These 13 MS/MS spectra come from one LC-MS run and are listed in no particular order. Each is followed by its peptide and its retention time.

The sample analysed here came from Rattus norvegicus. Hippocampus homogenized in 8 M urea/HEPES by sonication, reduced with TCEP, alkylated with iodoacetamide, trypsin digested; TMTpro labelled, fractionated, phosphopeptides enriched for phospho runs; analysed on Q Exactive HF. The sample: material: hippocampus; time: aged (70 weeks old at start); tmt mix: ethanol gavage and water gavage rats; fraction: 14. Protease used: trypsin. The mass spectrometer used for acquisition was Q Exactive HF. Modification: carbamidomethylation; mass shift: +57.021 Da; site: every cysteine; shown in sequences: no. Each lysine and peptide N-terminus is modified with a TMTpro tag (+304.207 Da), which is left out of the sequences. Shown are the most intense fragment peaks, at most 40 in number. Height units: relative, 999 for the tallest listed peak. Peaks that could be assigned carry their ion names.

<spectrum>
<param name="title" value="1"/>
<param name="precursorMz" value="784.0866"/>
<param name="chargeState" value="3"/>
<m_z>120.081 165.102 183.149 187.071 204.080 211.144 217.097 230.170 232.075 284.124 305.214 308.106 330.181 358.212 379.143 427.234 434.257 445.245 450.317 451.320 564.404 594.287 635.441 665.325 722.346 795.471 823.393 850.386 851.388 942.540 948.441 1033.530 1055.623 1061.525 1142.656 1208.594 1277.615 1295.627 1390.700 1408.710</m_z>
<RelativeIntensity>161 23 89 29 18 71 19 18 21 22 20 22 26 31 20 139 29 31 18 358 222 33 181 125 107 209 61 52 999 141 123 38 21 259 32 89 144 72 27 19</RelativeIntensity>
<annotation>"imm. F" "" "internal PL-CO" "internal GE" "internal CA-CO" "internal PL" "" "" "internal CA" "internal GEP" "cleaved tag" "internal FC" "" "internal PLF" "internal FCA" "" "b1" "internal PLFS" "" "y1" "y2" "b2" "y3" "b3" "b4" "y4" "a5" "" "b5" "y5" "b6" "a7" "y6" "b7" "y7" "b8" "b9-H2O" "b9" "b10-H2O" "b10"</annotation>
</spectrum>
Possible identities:
1) ECAGEPLFSLFCAIK: 0.99
RT: 100.8 min

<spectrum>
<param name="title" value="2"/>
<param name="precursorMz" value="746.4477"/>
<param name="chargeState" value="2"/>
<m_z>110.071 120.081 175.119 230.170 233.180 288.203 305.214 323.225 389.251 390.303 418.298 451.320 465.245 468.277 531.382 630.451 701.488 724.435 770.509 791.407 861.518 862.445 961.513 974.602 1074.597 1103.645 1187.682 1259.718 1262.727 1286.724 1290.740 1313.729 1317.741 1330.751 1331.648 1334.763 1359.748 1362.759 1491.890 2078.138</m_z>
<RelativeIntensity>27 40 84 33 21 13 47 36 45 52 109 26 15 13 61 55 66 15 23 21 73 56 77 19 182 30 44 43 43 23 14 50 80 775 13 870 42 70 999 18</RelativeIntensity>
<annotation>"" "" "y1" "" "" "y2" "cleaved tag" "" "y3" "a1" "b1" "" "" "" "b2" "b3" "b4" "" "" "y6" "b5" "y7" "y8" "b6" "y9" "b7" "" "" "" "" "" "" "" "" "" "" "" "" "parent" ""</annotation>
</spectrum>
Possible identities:
1) IIVACIETLR: 0.99
RT: 82.3 min

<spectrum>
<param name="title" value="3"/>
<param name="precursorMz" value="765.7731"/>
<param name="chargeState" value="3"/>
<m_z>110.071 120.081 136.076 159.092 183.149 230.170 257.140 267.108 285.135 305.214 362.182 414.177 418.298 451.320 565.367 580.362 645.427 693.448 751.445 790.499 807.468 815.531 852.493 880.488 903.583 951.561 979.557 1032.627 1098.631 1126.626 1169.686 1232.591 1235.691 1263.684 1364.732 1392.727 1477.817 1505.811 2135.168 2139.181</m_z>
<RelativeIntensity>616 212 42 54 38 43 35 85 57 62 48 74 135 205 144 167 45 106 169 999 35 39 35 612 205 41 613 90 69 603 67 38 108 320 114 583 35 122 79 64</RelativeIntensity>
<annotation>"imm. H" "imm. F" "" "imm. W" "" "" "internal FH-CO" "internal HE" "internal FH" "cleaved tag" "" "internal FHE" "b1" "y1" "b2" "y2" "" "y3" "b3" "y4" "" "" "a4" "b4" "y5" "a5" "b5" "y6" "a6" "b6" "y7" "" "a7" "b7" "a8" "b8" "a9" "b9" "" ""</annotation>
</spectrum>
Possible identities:
1) IFWEVFHELPLEK: 0.99
RT: 98.6 min

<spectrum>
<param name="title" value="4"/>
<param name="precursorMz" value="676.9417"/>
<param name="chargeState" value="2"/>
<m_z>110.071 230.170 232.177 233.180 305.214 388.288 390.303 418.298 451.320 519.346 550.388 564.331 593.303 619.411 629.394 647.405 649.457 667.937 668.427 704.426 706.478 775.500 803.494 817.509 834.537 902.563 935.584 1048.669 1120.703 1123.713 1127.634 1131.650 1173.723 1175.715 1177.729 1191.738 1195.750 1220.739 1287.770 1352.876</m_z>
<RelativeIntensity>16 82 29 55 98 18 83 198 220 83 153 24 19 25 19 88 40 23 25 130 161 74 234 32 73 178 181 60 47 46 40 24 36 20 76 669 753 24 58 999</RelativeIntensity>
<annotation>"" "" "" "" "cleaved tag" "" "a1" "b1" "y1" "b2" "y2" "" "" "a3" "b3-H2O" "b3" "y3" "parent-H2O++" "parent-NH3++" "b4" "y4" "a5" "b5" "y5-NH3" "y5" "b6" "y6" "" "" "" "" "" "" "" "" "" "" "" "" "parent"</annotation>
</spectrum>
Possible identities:
1) LTQGVVK: 0.99
RT: 51.3 min

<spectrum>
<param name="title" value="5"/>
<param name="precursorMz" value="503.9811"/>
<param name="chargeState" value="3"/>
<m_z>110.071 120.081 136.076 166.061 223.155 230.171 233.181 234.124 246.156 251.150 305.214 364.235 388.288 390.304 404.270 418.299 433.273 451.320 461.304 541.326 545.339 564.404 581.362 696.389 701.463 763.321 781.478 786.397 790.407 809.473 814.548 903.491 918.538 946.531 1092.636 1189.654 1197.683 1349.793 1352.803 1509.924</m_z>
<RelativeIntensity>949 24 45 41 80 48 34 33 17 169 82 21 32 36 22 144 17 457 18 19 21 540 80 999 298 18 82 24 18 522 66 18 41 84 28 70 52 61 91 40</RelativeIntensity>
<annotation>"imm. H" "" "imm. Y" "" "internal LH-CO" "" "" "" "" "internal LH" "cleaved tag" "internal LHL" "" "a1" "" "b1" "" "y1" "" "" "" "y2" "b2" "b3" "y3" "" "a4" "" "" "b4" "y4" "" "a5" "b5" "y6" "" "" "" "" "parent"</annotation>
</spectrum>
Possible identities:
1) LYDLHLK: 0.99
RT: 63.8 min

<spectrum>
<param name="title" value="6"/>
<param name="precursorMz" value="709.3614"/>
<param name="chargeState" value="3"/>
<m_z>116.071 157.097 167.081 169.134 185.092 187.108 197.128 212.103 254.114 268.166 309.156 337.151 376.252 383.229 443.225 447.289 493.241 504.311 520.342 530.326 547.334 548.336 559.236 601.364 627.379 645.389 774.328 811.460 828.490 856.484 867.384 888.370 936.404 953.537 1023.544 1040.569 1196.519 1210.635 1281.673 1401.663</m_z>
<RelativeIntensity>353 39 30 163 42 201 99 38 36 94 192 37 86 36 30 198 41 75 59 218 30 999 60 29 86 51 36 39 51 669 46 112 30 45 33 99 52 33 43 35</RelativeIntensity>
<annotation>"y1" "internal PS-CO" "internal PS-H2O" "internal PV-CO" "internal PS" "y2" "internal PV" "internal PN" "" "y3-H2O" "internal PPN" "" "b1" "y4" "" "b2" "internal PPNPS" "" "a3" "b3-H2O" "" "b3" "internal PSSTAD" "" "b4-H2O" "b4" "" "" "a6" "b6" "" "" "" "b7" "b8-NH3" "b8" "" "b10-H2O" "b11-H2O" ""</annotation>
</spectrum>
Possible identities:
1) AATPPNPSSTADSAGNPVAP: 0.99
RT: 58.1 min

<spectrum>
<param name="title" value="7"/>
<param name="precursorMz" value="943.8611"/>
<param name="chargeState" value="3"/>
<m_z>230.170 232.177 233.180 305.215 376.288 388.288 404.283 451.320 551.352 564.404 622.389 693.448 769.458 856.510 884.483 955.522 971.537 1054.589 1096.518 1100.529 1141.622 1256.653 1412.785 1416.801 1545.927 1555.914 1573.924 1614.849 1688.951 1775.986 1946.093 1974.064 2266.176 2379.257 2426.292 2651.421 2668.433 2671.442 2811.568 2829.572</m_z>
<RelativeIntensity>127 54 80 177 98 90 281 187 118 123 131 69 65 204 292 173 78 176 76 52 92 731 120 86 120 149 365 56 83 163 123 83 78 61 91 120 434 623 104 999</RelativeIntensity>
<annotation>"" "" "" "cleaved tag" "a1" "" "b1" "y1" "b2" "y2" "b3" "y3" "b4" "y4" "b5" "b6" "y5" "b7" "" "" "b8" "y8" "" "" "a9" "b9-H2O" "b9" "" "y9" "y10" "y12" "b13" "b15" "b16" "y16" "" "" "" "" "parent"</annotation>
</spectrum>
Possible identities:
1) VFAFDAVSKPGMDYELK: 0.99
RT: 84.7 min

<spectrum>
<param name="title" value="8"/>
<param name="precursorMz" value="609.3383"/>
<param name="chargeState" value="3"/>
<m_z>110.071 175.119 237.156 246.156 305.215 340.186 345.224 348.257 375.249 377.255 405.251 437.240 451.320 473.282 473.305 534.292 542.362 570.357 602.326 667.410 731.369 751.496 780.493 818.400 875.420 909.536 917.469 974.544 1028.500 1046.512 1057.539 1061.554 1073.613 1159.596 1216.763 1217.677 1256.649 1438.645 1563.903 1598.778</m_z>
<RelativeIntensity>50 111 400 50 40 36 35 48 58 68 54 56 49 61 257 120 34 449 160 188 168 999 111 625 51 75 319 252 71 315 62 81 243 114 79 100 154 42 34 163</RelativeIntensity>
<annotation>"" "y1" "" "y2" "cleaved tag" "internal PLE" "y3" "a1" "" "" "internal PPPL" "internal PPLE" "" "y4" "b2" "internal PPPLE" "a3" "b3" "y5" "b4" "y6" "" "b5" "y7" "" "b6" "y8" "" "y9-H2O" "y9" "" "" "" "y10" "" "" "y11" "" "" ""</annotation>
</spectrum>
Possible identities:
1) APPPLEVSEEQVAR: 0.99
RT: 58.2 min

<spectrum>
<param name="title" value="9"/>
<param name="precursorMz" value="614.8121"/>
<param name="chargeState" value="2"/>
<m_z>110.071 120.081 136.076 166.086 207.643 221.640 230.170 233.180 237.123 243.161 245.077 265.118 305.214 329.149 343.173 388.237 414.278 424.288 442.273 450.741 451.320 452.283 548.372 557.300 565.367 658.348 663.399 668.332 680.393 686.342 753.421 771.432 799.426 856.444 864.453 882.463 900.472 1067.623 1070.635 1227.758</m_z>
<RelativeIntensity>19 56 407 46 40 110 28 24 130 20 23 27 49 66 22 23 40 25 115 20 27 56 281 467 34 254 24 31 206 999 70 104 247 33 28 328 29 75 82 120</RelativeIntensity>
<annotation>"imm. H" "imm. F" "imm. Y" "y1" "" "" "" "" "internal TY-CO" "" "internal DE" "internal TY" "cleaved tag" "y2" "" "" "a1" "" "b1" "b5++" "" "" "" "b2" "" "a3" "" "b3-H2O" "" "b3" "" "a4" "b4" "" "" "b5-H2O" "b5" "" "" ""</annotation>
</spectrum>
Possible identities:
1) HDELTYF: 0.99
RT: 60.6 min

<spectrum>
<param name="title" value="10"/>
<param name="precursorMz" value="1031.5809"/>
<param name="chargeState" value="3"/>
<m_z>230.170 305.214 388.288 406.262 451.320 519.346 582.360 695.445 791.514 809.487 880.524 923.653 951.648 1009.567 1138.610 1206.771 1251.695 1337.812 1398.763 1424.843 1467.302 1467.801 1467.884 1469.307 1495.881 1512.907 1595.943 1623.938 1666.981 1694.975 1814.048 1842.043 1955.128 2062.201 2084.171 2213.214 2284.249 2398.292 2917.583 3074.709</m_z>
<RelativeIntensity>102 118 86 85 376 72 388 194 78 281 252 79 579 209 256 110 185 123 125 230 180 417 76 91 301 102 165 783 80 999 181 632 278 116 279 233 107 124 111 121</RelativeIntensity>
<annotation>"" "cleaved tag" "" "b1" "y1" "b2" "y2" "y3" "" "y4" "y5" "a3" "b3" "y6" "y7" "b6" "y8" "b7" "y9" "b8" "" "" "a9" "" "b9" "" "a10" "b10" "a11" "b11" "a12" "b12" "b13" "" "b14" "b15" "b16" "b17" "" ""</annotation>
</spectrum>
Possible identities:
1) TLKPGTMSAQAFLEEANLMK: 0.99
RT: 87.8 min

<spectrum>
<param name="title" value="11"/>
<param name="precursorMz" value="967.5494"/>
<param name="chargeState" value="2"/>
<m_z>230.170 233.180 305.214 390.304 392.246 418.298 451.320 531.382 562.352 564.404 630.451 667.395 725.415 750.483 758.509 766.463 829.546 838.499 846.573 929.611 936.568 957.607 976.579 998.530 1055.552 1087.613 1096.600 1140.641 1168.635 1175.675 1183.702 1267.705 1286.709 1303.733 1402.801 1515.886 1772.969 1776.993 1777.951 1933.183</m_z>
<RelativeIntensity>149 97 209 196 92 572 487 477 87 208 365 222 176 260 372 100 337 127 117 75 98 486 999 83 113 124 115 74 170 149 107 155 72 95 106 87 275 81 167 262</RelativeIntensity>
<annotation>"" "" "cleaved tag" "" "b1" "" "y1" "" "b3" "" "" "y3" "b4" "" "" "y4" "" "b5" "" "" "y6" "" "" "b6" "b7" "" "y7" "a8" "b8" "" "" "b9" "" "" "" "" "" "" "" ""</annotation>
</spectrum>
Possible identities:
1) SLGYLCGLVSEK: 0.99
Probable co-eluting peptide: IIVQAQPEWLK, charge 2, m/z 967.09; its peaks: b2 at 531.38, y2 at 564.40, b3 at 630.45, y3 at 750.48, b4 at 758.51, b5 at 829.55, b6 at 957.61, y5 at 976.58, y7 at 1175.68, b8 at 1183.70, y8 at 1303.73, y9 at 1402.80, y10 at 1515.89
RT: 83.9 min

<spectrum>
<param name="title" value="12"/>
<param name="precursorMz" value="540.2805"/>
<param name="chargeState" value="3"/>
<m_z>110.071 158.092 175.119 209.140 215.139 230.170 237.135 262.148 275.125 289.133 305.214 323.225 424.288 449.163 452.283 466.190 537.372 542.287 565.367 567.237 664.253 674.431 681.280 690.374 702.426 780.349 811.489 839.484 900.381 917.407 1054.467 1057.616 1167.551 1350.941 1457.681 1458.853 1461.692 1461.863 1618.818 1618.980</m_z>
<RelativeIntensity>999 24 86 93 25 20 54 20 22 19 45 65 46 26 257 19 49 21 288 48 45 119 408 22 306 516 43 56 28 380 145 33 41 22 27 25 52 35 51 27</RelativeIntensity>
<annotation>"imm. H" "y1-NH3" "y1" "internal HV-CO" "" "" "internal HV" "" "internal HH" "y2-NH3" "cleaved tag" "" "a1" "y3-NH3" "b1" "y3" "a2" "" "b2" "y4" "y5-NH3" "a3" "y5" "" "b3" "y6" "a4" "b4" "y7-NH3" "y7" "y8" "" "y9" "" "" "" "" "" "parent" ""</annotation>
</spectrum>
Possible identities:
1) FIHHVNTCMR: 0.99
RT: 30.3 min

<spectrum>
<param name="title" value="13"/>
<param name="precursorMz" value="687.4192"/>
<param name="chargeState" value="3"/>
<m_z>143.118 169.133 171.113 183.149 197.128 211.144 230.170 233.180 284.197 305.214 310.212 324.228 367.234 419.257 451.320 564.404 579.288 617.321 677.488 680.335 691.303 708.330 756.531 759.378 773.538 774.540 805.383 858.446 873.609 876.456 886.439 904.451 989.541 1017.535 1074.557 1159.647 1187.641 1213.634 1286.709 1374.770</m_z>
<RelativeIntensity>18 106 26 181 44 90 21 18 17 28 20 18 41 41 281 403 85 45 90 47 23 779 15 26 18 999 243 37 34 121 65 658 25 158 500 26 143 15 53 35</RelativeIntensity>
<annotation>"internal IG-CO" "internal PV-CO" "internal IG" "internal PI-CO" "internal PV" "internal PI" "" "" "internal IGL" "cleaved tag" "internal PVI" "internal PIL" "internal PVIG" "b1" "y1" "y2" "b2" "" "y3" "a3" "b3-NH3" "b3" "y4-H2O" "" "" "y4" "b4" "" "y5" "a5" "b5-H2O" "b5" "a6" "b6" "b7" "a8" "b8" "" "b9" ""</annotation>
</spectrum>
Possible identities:
1) NCEPVIGLVPILK: 0.99
RT: 93.8 min